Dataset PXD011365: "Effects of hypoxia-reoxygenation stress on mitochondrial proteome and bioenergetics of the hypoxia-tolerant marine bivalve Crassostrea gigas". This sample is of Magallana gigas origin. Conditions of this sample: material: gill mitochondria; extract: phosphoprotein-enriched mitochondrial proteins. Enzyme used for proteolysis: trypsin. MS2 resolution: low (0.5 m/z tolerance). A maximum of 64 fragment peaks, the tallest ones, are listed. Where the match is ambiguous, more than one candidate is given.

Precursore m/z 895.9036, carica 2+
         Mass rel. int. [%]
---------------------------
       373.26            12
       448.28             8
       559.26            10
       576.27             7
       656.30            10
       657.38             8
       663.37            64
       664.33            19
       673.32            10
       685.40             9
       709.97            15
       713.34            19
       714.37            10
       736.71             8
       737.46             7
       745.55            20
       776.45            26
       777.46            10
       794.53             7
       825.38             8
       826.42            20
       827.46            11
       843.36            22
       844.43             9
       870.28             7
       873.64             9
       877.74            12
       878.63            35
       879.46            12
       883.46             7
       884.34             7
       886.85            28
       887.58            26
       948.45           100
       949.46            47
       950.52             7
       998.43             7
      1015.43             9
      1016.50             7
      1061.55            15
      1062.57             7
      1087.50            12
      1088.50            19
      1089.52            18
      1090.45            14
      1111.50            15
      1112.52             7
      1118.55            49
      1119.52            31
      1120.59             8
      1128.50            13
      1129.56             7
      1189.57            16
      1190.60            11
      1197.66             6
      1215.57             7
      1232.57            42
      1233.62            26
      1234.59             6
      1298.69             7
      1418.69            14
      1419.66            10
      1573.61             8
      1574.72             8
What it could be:
1. WDAWNGLGDISQDDAK (confidence 0.99)
Mods: none
Elemental formula: C78H111N21O28
Theoretical neutral mass: 1789.7907 Da
Precursor mass error: +1.1 ppm
Intensity explained: 74%
Cleavages seen: 11 of 15
Order not shown by the fragments: W1-D2, G8-D9, A15-K16
What each peak is: 448.28 is y(4) | 576.27 is y(5) | 663.37 is y(6) | 776.45 is y(7) | 948.45 is y(9) | 1061.55 is y(10) | 1118.55 is y(11) | 1232.57 is y(12) | 1418.69 is y(13) | 709.97 is y(13)²⁺ | 745.55 is y(14)²⁺ | 373.26 is b(3) | 559.26 is b(4) | 673.32 is b(5) | 843.36 is b(7) | 1015.43 is b(9) | 1128.50 is b(10) | 1573.61 is b(14) | 656.30 is b(5)-NH3 | 713.34 is b(6)-NH3 | 825.38 is b(7)-H2O | 826.42 is b(7)-NH3 | 883.46 is b(8)-NH3 | 998.43 is b(9)-NH3 | 1111.50 is b(10)-NH3 | 1197.66 is b(11)-H2O | 886.85 is precursor-H2O²⁺ | 664.33 is y(6) isotope | 714.37 is b(6)-NH3 isotope | 777.46 is y(7) isotope | 827.46 is b(7)-NH3 isotope | 844.43 is b(7) isotope | 949.46 is y(9) isotope | 1016.50 is b(9) isotope | 1062.57 is y(10) isotope | 1112.52 is b(10)-NH3 isotope | 1119.52 is y(11) isotope | 1129.56 is b(10) isotope | 1233.62 is y(12) isotope | 1419.66 is y(13) isotope | 1574.72 is b(14) isotope